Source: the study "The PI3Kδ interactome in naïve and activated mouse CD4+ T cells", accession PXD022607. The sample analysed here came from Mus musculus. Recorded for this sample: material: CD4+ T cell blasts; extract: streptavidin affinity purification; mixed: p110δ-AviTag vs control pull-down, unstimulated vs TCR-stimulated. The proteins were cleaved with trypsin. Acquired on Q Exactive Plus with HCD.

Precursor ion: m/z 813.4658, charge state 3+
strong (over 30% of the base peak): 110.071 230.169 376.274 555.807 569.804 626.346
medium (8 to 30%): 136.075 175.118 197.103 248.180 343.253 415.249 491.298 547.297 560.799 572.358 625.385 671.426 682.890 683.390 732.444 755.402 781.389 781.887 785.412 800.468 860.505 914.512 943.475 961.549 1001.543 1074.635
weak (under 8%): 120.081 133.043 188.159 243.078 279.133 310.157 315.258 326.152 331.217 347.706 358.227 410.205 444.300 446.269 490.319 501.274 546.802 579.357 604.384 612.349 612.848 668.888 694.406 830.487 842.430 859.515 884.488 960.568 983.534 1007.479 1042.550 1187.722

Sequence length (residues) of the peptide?
A total of 19 residues.

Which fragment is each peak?
376.274	y1+
491.298	y2+
604.384	y3+
732.444	y5+
860.505	y7+
961.549	y8+
1074.635	y9+
1187.722	y10+
884.488	y15++
331.217	b1+
444.300	b2+
572.358	b3+
671.426	b4+
800.468	b5+
914.512	b6+
1001.543	b7+
569.804	b8++
626.346	b9++
682.890	b10++
983.534	b7-H2O+
560.799	b8-H2O++
110.071	Imm-H
230.169	intact tag
683.390	b10++ M+1

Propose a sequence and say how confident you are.
(+229.16)-TIQVENSHLILTGAGALN(+0.98)K(+229.16), 0.98